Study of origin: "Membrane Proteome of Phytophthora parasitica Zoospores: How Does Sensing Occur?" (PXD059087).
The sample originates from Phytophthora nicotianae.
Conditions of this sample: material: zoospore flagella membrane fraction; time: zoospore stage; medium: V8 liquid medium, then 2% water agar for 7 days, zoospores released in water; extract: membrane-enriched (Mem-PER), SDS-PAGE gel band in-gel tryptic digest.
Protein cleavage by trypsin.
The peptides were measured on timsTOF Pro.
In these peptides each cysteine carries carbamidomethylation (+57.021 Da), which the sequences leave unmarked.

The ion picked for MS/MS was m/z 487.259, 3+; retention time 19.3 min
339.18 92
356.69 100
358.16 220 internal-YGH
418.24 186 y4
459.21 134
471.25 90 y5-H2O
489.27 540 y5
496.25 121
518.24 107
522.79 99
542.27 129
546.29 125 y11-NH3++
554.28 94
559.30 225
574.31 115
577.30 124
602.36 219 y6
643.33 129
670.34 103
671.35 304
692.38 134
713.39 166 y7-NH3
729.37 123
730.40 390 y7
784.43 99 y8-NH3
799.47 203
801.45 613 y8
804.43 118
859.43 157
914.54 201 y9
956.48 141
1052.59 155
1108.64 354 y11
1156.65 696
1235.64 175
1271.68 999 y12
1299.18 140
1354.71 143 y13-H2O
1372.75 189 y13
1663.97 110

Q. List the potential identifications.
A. STYGHIAQLAEAAK (0.99)

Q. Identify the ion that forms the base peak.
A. m/z 1271.68 corresponds to y12, i.e. the last 12 residues (YGHIAQLAEAAK), charge 1+.

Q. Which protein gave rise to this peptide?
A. Eukaryotic translation initiation factor 2-alpha kinase 4 (AM588_10007960, A0A0W8DKG6), residues 10 to 23; the same sequence is also encoded elsewhere (other genes: 3).

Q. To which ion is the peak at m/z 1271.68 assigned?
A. Ion y12 is the peak at m/z 1271.68: the last 12 residues (YGHIAQLAEAAK), charge 1+.

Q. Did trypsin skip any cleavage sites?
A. The peptide contains none.